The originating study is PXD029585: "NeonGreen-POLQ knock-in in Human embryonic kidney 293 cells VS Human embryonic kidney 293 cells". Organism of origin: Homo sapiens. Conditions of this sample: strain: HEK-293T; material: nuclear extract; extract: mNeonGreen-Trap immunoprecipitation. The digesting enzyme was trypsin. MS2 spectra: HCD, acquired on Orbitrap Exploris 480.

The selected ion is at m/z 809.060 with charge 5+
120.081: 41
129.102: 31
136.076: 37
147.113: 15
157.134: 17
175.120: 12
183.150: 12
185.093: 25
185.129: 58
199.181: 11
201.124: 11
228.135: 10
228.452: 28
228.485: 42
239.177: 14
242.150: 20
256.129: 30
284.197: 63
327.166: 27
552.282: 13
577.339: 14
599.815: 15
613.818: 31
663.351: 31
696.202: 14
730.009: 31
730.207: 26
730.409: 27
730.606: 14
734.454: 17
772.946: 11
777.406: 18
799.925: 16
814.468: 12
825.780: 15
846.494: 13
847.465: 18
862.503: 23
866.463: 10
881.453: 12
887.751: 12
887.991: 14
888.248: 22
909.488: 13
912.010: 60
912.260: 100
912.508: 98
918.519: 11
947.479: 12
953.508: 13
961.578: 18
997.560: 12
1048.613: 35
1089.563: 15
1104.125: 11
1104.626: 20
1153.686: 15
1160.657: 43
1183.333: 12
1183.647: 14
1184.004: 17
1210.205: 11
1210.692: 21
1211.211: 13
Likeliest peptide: LAVLPPELAHTTELHVLDVAGNRLQSLPFALTHLNLK - 0.60; alternatively something unlisted - 0.40
Interpreted peaks:
120.081: 41 "imm(F)"
129.102: 31 "y1-H2O"
136.076: 37 "?"
147.113: 15 "y1"
157.134: 17 "a2"
175.120: 12 "?"
183.150: 12 "?"
185.093: 25 "?"
185.129: 58 "b2"
199.181: 11 "?"
201.124: 11 "?"
228.135: 10 "VAG internal"
228.452: 28 "?"
228.485: 42 "?"
239.177: 14 "?"
242.150: 20 "?"
256.129: 30 "?"
284.197: 63 "b3"
327.166: 27 "?"
552.282: 13 "?"
577.339: 14 "y10++"
599.815: 15 "?"
613.818: 31 "?"
663.351: 31 "?"
696.202: 14 "?"
730.009: 31 "?"
730.207: 26 "?"
730.409: 27 "?"
730.606: 14 "?"
734.454: 17 "?"
772.946: 11 "?"
777.406: 18 "?"
799.925: 16 "?"
814.468: 12 "?"
825.780: 15 "?"
846.494: 13 "?"
847.465: 18 "?"
862.503: 23 "?"
866.463: 10 "?"
881.453: 12 "?"
887.751: 12 "?"
887.991: 14 "?"
888.248: 22 "?"
909.488: 13 "?"
912.010: 60 "?"
912.260: 100 "?"
912.508: 98 "?"
918.519: 11 "?"
947.479: 12 "?"
953.508: 13 "?"
961.578: 18 "?"
997.560: 12 "?"
1048.613: 35 "?"
1089.563: 15 "?"
1104.125: 11 "y20++"
1104.626: 20 "y20++ M+1"
1153.686: 15 "y10"
1160.657: 43 "y21++"
1183.333: 12 "y32+++"
1183.647: 14 "?"
1184.004: 17 "?"
1210.205: 11 "y22++"
1210.692: 21 "?"
1211.211: 13 "?"